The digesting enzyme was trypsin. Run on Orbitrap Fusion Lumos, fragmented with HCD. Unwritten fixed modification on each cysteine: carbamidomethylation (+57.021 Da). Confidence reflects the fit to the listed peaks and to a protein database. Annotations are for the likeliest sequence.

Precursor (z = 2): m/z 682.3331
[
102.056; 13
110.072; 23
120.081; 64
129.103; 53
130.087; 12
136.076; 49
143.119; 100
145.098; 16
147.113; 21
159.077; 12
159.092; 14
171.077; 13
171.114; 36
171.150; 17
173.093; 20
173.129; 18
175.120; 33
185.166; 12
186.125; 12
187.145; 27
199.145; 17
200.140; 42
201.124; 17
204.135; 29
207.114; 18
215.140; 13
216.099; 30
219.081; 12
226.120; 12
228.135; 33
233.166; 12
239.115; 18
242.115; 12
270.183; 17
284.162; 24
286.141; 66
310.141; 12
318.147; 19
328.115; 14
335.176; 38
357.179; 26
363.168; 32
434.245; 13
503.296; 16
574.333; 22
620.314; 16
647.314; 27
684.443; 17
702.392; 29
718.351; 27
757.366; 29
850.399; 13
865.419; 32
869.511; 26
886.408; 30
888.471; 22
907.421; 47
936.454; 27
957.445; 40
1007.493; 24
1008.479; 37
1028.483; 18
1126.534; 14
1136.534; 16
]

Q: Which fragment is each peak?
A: 102.056 -> Imm-E, 120.081 -> Imm-F, 175.120 -> y1+, 200.140 -> a2+, 228.135 -> b2+, 357.179 -> b3+, 647.314 -> y6+, 718.351 -> y7+, 865.419 -> y8+, 936.454 -> y9+, 1007.493 -> y10+, 1136.534 -> y11+

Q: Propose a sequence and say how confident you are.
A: {"NLEAAFAGESQAR": "99%"}

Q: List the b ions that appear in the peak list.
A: b2 and b3.

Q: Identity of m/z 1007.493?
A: m/z 1007.493 is identified as y10+, representing the last 10 residues (AAFAGESQAR), charge 1+.